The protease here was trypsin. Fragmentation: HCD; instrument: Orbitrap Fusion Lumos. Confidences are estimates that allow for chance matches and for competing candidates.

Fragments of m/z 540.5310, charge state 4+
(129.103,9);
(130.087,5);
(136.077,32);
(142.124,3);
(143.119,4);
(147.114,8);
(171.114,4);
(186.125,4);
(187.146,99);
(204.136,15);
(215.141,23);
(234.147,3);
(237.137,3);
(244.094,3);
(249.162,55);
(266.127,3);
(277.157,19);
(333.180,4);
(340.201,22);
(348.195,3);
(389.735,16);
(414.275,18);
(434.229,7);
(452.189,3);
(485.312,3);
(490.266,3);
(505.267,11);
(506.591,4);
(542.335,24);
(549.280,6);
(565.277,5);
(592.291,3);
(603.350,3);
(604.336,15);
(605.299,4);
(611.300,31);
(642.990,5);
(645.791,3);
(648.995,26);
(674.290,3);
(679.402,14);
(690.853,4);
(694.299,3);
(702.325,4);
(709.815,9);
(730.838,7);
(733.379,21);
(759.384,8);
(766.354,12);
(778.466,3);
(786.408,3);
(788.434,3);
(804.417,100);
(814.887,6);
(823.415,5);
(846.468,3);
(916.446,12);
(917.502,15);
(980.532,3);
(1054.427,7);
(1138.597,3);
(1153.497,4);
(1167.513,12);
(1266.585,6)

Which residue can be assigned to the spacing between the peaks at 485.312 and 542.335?
They sit 57.023 apart, and that matches glycine (G) (residue mass 57.021).

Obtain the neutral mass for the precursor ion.
The value is 2158.095 Da, the product of (m/z − 1.00728) and 4.

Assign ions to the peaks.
[(129.103, "y1-H2O"), (130.087, "y1-NH3"), (143.119, "int. IG-CO"), (147.114, "y1"), (171.114, "int. IG"), (186.125, "y2-H2O"), (187.146, "a2"), (204.136, "y2"), (215.141, "b2"), (237.137, "int. VH"), (244.094, "int. GEG"), (266.127, "int. GAH"), (340.201, "y7^2+"), (389.735, "y8^2+"), (414.275, "y4"), (485.312, "y5"), (506.591, "y15^3+"), (542.335, "y6"), (549.280, "y17^3+"), (592.291, "y18^3+"), (611.300, "y19^3+"), (648.995, "y20^3+"), (690.853, "y14^2+"), (759.384, "y15^2+"), (778.466, "y8"), (823.415, "y17^2+"), (916.446, "y19^2+"), (980.532, "y10"), (1138.597, "y12")]

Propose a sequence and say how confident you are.
- TIIGEGAHNQGTSDVHGAPLGK - very strong

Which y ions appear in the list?
y1, y2, y4, y5, y6, y7, y8, y10, y12, y14, y15, y17, y18, y19 and y20.

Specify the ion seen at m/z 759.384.
Identity of m/z 759.384: y15^2+ - the last 15 residues (HNQGTSDVHGAPLGK), charge 2+.